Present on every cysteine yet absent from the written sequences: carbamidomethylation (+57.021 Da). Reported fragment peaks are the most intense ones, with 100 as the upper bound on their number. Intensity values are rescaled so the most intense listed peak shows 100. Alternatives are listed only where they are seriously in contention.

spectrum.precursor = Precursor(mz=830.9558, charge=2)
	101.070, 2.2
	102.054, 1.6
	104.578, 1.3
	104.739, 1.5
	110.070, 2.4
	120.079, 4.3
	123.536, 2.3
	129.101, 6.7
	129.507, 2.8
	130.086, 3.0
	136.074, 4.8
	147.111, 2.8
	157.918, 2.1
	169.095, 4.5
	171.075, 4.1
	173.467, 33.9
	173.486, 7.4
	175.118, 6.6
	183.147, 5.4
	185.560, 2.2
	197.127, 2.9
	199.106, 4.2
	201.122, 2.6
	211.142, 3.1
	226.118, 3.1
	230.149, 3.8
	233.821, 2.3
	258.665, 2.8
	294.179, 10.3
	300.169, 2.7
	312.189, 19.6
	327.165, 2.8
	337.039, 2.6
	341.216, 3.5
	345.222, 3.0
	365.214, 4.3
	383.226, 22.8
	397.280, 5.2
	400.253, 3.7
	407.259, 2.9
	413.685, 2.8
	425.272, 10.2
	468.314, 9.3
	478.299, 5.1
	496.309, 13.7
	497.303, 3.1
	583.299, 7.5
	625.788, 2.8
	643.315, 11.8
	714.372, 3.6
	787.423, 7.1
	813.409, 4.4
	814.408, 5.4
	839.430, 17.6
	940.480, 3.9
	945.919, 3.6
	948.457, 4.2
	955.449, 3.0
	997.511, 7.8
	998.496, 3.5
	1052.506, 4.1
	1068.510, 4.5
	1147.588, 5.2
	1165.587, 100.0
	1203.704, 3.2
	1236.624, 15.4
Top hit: LPTLAPAGTPVPGGEQR
Estimated probability: 99%
Error: +1.6 ppm; Explained intensity: 63%; Cleavages seen: 8 of 16; Observed mass: 1659.897 Da; Order taken from the database: L1-P2, P6-G8, P10-V11, P12-Q16
What each peak is: imm. Q = 101.070 | imm. E = 102.054 | int(AP) = 169.095 | y1 = 175.118 | a2 = 183.147 | int(PV) = 197.127 | int(PT) = 199.106 | b2 = 211.142 | int(PAG) = 226.118 | b3-H2O = 294.179 | b3 = 312.189 | int(PAGT) = 327.165 | int(PTLA) = 383.226 | a4 = 397.280 | b4-H2O = 407.259 | b4 = 425.272 | a5 = 468.314 | b5-H2O = 478.299 | b5 = 496.309 | y12++ = 583.299 | y6 = 643.315 | y8 = 839.430 | y9 = 940.480 | y12-H2O = 1147.588 | y12 = 1165.587 | y13 = 1236.624

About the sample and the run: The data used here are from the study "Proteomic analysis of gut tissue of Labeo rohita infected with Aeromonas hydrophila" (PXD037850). Source species: Labeo rohita. Conditions of this sample: material: intestine tissue; treatment: vehicle (PBS injection); time: 48 hours post infection. Enzyme used for proteolysis: trypsin. Mass spectrometer: Orbitrap Fusion. Fragmentation method: HCD.